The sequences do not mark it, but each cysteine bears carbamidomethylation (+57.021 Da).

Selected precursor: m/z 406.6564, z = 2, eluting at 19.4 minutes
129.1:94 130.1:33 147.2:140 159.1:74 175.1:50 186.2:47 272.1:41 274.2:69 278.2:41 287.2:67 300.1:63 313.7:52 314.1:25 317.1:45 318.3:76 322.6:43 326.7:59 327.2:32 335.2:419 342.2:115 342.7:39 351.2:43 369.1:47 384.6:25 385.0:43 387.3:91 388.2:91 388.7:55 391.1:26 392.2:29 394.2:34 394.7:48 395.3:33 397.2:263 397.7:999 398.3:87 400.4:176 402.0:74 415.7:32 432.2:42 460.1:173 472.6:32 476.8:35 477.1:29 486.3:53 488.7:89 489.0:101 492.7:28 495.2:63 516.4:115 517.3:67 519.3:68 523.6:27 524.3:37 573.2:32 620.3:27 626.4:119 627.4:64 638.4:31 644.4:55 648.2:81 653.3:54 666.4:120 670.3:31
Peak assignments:
129.1 → y_1-18
147.2 → y_1
278.2 → y_2
300.1 → b_3-18
335.2 → y_3
342.2 → y_6^2
397.7 → precursor-18^2
460.1 → b_4-18
626.4 → y_5
627.4 → y_5 iso1
648.2 → b_6-18
666.4 → b_6
Best candidate: EGMCGMK
Probability: 99%
PTMs: only the fixed ones | Precursor error: -5.4 ppm | Intensity explained: 45% | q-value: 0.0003 | Taxon: Prymnesium parvum

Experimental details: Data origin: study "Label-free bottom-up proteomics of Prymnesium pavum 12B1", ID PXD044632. organism=Prymnesium parvum. Bottom-up label-free proteomics of the haptophyte alga Prymnesium parvum strain 12B1, aimed at finding tryptic peptides that confirm expression of the putative giant PKZILLA polyketide synthase proteins. One cell pellet was digested and injected three times as technical replicates. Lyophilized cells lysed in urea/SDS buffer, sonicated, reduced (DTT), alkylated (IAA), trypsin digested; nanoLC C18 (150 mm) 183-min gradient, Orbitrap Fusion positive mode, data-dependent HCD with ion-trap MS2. Sample conditions: strain: 12B1; material: lyophilized cell pellet; extract: tryptic peptides (urea/SDS lysate). Proteins were cut into peptides with trypsin. Run on Orbitrap Fusion, fragmented with CID. MS2 resolution: low (0.5 m/z tolerance).